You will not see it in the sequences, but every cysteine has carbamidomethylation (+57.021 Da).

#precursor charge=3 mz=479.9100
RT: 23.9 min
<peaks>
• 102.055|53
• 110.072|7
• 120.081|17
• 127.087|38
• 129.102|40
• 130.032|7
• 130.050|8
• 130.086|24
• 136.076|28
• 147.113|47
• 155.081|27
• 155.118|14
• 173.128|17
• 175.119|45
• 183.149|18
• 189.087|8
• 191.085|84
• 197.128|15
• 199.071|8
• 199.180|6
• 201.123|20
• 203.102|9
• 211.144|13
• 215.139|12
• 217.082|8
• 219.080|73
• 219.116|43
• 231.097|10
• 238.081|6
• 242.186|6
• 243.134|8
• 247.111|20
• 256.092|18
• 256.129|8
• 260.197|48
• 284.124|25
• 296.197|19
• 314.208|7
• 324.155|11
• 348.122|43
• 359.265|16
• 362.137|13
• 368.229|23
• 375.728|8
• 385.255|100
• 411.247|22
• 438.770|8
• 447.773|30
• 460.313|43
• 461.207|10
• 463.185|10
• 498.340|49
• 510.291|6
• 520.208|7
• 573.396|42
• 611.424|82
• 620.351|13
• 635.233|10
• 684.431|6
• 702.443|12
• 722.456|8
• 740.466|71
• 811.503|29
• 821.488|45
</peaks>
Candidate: M[Oxidation]VDTGDTELTVLK
Match probability: 0.99
PTMs: oxidation on M1; Elemental formula: C60H104N14O24S; Theoretical neutral mass: 1436.7069 Da; Matched intensity: 29%; Bond coverage: 11 of 12; Protein's organism: Acetivibrio thermocellus; Neutral mass: 1436.708 Da; Peptide ends: one end was not made by the enzyme
Fragment matches: 147.113 [y1], 260.197 [y2], 359.265 [y3], 460.313 [y4], 573.396 [y5], 702.443 [y6], 247.111 [b2], 362.137 [b3], 463.185 [b4], 520.208 [b5], 635.233 [b6], 129.102 [y1-H2O], 130.086 [y1-NH3], 242.186 [y2-H2O], 684.431 [y6-H2O], 219.116 [a2], 296.197 [internal-LTV-H2O], 314.208 [internal-LTV], 102.055 [Imm-E]

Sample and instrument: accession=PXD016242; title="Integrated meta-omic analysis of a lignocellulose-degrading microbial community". Sample conditions: organism: SEM1b microbial consortium (Ruminiclostridium thermocellum, Coprothermobacter proteolyticus, Methanothermobacter thermautotrophicus and others); material: cells from culture; medium: spruce cellulose medium; time: 13 h. The proteins underwent trypsin digestion. Run on Q Exactive, fragmented with HCD.